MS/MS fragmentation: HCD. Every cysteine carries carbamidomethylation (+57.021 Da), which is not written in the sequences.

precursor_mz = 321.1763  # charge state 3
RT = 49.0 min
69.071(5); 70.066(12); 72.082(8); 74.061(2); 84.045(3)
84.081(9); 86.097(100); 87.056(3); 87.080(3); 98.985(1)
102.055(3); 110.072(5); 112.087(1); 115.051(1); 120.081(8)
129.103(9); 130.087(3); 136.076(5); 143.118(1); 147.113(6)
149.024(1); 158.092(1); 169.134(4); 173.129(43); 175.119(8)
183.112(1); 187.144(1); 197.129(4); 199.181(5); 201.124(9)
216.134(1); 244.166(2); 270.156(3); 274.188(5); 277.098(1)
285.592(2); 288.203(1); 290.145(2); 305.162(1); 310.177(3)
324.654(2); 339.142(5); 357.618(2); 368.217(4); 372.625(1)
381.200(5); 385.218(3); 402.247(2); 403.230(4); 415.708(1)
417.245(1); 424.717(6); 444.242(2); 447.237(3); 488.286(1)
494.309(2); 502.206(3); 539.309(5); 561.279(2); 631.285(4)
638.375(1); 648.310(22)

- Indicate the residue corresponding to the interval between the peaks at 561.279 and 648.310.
  Subtraction gives 87.031, which matches the residue mass of serine (S) (87.032).

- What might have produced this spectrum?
  ISLSNHYK
How sure: near certain

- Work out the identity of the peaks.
  74.061 is y1²⁺; 84.081 is K-NH3 immonium; 86.097 is L/I immonium; 87.056 is N immonium; 110.072 is H immonium; 129.103 is y1-H2O; 130.087 is y1-NH3; 136.076 is Y immonium; 147.113 is y1; 173.129 is a2; 183.112 is b2-H2O; 201.124 is b2; 310.177 is y2; 339.142 is int. SNH; 381.200 is y6²⁺; 415.708 is y7-H2O²⁺; 424.717 is y7²⁺; 447.237 is y3; 502.206 is int. SNHY; 561.279 is y4; 631.285 is y5-NH3; 648.310 is y5

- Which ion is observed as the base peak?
  The annotation at m/z 86.097 is L/I immonium, which stands for the immonium ion of leucine or isoleucine.